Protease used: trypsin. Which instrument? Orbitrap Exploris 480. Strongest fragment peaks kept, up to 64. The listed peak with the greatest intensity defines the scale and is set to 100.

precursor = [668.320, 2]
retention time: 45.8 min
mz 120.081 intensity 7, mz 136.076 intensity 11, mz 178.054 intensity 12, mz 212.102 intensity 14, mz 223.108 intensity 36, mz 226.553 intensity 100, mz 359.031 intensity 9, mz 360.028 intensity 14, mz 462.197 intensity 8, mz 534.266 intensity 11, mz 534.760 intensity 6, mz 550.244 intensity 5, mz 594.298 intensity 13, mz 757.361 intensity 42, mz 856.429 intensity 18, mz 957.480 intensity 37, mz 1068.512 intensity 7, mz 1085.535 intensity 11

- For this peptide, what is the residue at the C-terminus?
  R (arginine).

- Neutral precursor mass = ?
  (m/z − 1.00728) × 2 = 1334.625 Da.

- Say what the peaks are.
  [(594.30, "y5"), (757.36, "y6"), (856.43, "y7"), (957.48, "y8"), (1085.54, "y9"), (1068.51, "y9-NH3"), (534.27, "y9-H2O^2"), (534.76, "y9-NH3^2"), (462.20, "b4-H2O"), (223.11, "a2"), (120.08, "imm. F"), (136.08, "imm. Y")]

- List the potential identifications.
  SYQTVYTNGFR (confident)

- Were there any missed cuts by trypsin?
  No, none.

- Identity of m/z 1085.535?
  The m/z 1085.535 peak is y9, meaning the last 9 residues (QTVYTNGFR), charge 1+.

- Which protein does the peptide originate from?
  Cellobiose phosphorylase (SAMN02745226_00450, A0A1M7S434), residues 70 to 80.